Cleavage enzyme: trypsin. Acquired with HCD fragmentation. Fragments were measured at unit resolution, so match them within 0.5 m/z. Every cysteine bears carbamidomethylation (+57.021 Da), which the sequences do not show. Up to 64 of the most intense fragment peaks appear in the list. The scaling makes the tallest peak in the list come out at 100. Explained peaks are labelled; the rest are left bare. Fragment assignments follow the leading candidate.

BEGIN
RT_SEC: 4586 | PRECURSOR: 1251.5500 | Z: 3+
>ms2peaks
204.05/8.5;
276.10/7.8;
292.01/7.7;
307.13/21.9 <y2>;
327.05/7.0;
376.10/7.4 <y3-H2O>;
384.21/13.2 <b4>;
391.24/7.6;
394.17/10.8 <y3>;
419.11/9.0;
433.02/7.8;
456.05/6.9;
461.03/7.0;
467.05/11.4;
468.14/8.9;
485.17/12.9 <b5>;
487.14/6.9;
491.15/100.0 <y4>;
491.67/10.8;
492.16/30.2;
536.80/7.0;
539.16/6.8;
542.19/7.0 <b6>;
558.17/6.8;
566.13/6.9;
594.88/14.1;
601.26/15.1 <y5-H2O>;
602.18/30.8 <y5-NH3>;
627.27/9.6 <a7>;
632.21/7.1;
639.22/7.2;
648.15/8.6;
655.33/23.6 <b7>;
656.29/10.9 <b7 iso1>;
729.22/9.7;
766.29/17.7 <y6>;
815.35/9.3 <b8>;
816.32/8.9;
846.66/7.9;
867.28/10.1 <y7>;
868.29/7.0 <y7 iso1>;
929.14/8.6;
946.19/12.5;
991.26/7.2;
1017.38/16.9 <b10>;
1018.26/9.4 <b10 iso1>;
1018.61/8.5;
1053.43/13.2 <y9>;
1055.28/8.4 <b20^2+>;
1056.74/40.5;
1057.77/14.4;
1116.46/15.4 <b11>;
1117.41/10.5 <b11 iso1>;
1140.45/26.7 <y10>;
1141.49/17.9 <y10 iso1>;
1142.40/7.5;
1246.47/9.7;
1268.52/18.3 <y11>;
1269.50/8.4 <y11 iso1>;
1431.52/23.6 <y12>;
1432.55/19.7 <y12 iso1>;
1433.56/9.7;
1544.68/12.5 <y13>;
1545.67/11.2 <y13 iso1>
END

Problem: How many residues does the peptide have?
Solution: Residues: 34.

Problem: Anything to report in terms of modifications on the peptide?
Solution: None.

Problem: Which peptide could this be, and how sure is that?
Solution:
  PSAQTGICMAVEGDNCVFDGVIYQSGETFQPSCK - secure

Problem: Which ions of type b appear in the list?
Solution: b4, b5, b6, b7, b8, b10, b11 and b20.

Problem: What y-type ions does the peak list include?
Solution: y2, y3, y4, y6, y7, y9, y10, y11, y12 and y13.